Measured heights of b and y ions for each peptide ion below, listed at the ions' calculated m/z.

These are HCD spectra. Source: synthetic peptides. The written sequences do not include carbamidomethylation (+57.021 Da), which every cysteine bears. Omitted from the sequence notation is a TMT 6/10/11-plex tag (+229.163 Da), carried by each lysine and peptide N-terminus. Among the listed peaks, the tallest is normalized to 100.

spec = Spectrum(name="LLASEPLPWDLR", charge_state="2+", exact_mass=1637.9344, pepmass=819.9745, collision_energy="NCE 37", msms={175.119: (17, "y1"), 288.203: (100, "y2"), 343.254: (35, "b1"), 403.230: (3, "y3"), 456.338: (24, "b2"), 527.375: (17, "b3"), 614.407: (12, "b4"), 686.362: (8, "y5"), 743.450: (29, "b5"), 799.446: (1, "y6"), 840.503: (8, "b6"), 896.499: (25, "y7"), 953.587: (15, "b7"), 1025.542: (2, "y8"), 1112.573: (7, "y9"), 1183.611: (10, "y10"), 1296.695: (12, "y11"), 1351.746: (7, "b10")})

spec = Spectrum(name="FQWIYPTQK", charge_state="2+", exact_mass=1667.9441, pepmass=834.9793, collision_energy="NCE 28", msms={376.276: (23, "y1"), 377.239: (35, "b1"), 433.253: (1, "y5(2+)"), 505.297: (44, "b2"), 605.382: (4, "y3"), 691.377: (37, "b3"), 702.435: (100, "y4"), 804.461: (65, "b4"), 865.498: (67, "y5"), 967.524: (45, "b5"), 978.582: (18, "y6"), 1164.661: (12, "y7"), 1292.720: (8, "y8"), 1293.683: (5, "b8")})

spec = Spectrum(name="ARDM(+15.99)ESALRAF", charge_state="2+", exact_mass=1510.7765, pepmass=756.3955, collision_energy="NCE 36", msms={301.207: (25, "b1"), 457.308: (50, "b2"), 572.335: (100, "b3"), 577.346: (25, "y5"), 638.337: (50, "b9(2+)"), 664.378: (100, "y6"), 793.420: (50, "y7")})

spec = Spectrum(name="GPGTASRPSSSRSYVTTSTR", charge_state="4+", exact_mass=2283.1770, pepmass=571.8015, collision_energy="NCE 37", msms={175.119: (42, "y1"), 276.167: (4, "y2"), 287.192: (10, "b1"), 363.199: (7, "y3"), 428.746: (35, "b7(2+)"), 441.266: (14, "b3"), 457.583: (24, "b12(3+)"), 464.246: (19, "y4"), 476.907: (7, "y13(3+)"), 486.593: (3, "b13(3+)"), 528.941: (3, "y14(3+)"), 540.948: (3, "b14(3+)"), 542.314: (25, "b4"), 557.952: (3, "y15(3+)"), 564.304: (35, "b10(2+)"), 565.294: (61, "y5"), 573.971: (7, "b15(3+)"), 579.299: (3, "y10(2+)"), 607.653: (9, "b16(3+)"), 607.820: (9, "b11(2+)"), 613.351: (19, "b5"), 622.815: (5, "y11(2+)"), 641.336: (12, "b17(3+)"), 664.362: (23, "y6"), 666.331: (12, "y12(2+)"), 666.672: (10, "y19(3+)"), 670.346: (16, "b18(3+)"), 700.383: (12, "b6"), 704.029: (28, "b19(3+)"), 714.857: (100, "y13(2+)"), 827.426: (9, "y7"), 914.458: (12, "y8")})

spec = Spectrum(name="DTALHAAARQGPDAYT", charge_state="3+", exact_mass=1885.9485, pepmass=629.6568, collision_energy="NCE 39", msms={120.066: (10, "y1"), 283.129: (5, "y2"), 345.197: (11, "b1"), 384.216: (24, "b5(2+)"), 419.735: (10, "b6(2+)"), 446.245: (13, "b2"), 455.253: (6, "b7(2+)"), 490.772: (2, "b8(2+)"), 517.282: (52, "b3"), 568.822: (6, "b9(2+)"), 630.366: (69, "b4"), 632.852: (3, "b10(2+)"), 661.362: (6, "b11(2+)"), 709.889: (1, "b12(2+)"), 767.402: (100, "b13(2+)"), 802.921: (10, "b14(2+)"), 909.499: (2, "b7"), 978.464: (3, "y9"), 980.536: (1, "b8"), 1049.501: (5, "y10"), 1120.538: (7, "y11")})

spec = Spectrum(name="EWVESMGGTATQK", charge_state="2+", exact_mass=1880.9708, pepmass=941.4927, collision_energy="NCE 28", msms={359.213: (100, "b1"), 376.276: (90, "y1"), 504.334: (38, "y2"), 545.292: (67, "b2"), 605.382: (47, "y3"), 644.361: (85, "b3"), 676.419: (33, "y4"), 773.403: (96, "b4"), 834.488: (35, "y6"), 860.435: (62, "b5"), 891.510: (98, "y7"), 991.476: (44, "b6"), 1022.550: (37, "y8"), 1109.582: (68, "y9"), 1238.625: (75, "y10"), 1277.603: (19, "b10"), 1337.693: (35, "y11"), 1378.651: (18, "b11"), 1506.710: (16, "b12"), 1523.773: (35, "y12")})

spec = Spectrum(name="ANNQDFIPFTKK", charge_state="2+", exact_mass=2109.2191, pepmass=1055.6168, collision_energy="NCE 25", msms={301.207: (7, "b1"), 376.276: (14, "y1"), 415.250: (7, "b2"), 529.293: (3, "b3"), 657.352: (5, "b4"), 669.931: (9, "y7(2+)"), 733.534: (10, "y2"), 772.379: (63, "b5"), 834.581: (9, "y3"), 867.983: (13, "b11(2+)"), 905.517: (9, "y11(2+)"), 919.447: (17, "b6"), 1032.531: (77, "b7"), 1078.703: (100, "y5"), 1191.786: (10, "y6"), 1276.652: (4, "b9"), 1338.855: (37, "y7"), 1453.882: (5, "y8")})

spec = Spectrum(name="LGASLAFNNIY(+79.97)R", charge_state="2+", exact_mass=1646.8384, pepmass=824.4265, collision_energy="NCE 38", msms={175.119: (82, "y1"), 343.254: (100, "b1"), 400.276: (55, "b2"), 418.149: (27, "y2"), 531.233: (19, "y3"), 558.345: (64, "b4"), 645.276: (24, "y4"), 671.429: (71, "b5"), 742.466: (98, "b6"), 759.319: (10, "y5"), 889.534: (39, "b7"), 906.387: (17, "y6"), 977.424: (29, "y7"), 1003.577: (28, "b8"), 1090.508: (11, "y8"), 1117.620: (31, "b9"), 1177.540: (27, "y9"), 1248.577: (10, "y10"), 1305.599: (47, "y11")})

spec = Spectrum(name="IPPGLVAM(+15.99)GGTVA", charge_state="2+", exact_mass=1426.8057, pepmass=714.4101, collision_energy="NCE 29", msms={189.123: (13, "y2"), 290.171: (2, "y3"), 343.254: (100, "b1"), 404.214: (2, "y5"), 440.307: (2, "b2"), 551.249: (3, "y6"), 594.381: (4, "b4"), 622.286: (5, "y7"), 707.465: (39, "b5"), 806.534: (83, "b6"), 877.571: (59, "b7"), 1024.606: (20, "b8"), 1081.628: (7, "b9"), 1085.566: (15, "y12"), 1138.649: (8, "b10"), 1239.697: (9, "b11")})

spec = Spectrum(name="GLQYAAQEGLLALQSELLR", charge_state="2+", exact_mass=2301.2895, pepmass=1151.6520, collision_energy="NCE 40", msms={175.119: (38, "y1"), 287.192: (47, "b1"), 288.203: (8, "y2"), 400.276: (57, "b2"), 401.287: (24, "y3"), 528.334: (100, "b3"), 530.330: (6, "y4"), 617.362: (11, "y5"), 691.398: (62, "b4"), 745.420: (13, "y6"), 762.435: (64, "b5"), 833.472: (40, "b6"), 858.504: (12, "y7"), 929.541: (20, "y8"), 961.530: (26, "b7"), 1042.625: (14, "y9"), 1090.573: (19, "b8"), 1147.594: (29, "b9"), 1155.710: (7, "y10"), 1212.731: (46, "y11"), 1260.679: (22, "b10"), 1341.774: (20, "y12"), 1373.763: (13, "b11"), 1444.800: (10, "b12"), 1469.832: (18, "y13"), 1540.869: (31, "y14"), 1557.884: (4, "b13"), 1611.906: (29, "y15"), 1685.942: (1, "b14"), 1774.970: (18, "y16"), 1903.028: (8, "y17")})

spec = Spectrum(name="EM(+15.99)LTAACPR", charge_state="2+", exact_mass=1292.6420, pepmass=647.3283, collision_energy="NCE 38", msms={175.119: (33, "y1"), 272.172: (61, "y2"), 359.213: (100, "b1"), 432.202: (11, "y3"), 503.239: (17, "y4"), 506.248: (12, "b2"), 574.277: (77, "y5"), 619.332: (11, "b3"), 675.324: (45, "y6"), 720.380: (11, "b4"), 788.408: (34, "y7"), 791.417: (20, "b5"), 862.454: (20, "b6"), 935.444: (5, "y8"), 1022.485: (11, "b7")})